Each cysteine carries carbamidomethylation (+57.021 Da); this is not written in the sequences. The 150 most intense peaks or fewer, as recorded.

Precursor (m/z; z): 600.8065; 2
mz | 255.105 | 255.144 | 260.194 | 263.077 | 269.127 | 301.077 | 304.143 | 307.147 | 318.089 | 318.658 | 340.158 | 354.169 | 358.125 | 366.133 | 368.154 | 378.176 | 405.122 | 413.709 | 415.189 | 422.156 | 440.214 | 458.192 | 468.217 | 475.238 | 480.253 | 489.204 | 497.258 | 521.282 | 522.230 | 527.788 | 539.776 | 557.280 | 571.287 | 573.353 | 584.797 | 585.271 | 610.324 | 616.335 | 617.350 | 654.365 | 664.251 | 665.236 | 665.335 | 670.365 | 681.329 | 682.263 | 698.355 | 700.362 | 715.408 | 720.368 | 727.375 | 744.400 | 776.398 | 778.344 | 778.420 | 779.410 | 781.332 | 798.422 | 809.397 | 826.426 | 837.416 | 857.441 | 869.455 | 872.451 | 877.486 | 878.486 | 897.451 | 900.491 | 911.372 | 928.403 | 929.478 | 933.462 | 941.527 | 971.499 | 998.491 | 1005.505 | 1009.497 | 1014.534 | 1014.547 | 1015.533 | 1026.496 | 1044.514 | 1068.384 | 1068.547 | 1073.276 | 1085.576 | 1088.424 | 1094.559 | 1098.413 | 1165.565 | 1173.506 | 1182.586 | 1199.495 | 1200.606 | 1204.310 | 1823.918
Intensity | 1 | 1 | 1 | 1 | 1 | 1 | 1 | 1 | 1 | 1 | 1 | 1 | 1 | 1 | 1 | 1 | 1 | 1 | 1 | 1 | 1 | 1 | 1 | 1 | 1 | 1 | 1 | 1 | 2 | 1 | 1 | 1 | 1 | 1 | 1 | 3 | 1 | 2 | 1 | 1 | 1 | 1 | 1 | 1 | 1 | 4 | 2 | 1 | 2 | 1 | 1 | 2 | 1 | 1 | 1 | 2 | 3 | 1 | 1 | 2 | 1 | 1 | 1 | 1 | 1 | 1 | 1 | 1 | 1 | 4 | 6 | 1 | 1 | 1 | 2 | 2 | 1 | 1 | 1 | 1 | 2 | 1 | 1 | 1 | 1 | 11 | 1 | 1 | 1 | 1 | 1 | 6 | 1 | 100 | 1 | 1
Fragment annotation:
m/z 616.335: y5
m/z 744.400: y6
m/z 872.451: y7
m/z 929.478: y8
m/z 1085.576: y9
m/z 585.271: b5
m/z 698.355: b6
m/z 826.426: b7
m/z 413.709: b7^2
m/z 897.451: b8
m/z 1026.496: b9
m/z 727.375: y6-NH3
m/z 1068.547: y9-NH3
m/z 255.105: b2-NH3
m/z 681.329: b6-NH3
m/z 809.397: b7-NH3
m/z 557.280: a5
m/z 670.365: a6
m/z 798.422: a7
m/z 869.455: a8
m/z 1200.606: prec
Likeliest peptide: DRGQQLQAER (firm, 99%)
Modified residues: none
Bond coverage: 9 of 9
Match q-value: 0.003
Protein match: Myosin-11 (Myh11, Q69ZX3)
Protein positions: 948-957
Specificity: one end was not made by the enzyme

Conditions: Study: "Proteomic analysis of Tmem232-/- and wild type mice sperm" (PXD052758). The sample material stems from Mus musculus. enzyme=trypsin. Instrument = timsTOF Pro. Multiply charged fragments may be listed at their singly charged m/z, since the data were charge-deconvoluted.